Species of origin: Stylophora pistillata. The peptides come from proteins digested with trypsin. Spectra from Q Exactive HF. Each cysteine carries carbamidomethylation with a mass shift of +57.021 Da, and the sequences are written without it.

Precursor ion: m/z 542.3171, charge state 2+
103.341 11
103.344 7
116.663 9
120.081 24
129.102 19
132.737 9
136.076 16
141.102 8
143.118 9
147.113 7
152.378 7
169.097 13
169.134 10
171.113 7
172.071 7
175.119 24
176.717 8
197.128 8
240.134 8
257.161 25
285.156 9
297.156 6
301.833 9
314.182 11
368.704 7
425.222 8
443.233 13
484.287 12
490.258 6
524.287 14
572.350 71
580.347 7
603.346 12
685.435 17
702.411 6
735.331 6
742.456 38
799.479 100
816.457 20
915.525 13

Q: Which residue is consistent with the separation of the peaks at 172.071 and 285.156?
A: The separation is 113.085, consistent with leucine or isoleucine (L/I) at residue mass 113.084.

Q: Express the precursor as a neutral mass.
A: Multiplying (m/z − 1.00728) by 2 gives a neutral mass of 1082.620 Da.

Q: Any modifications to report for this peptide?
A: Modifications to report: none.

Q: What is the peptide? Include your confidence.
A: GGGLGGLGGGIIR, probability 99%

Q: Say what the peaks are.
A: 143.118: internal-GL-CO | 171.113: internal-GL | 172.071: b3 | 175.119: y1 | 257.161: a4 | 285.156: b4 | 572.350: y6 | 685.435: y7 | 742.456: y8 | 799.479: y9

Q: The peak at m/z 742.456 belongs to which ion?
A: mz=742.456; ion=y8; description=the last 8 residues (GLGGGIIR), charge 1+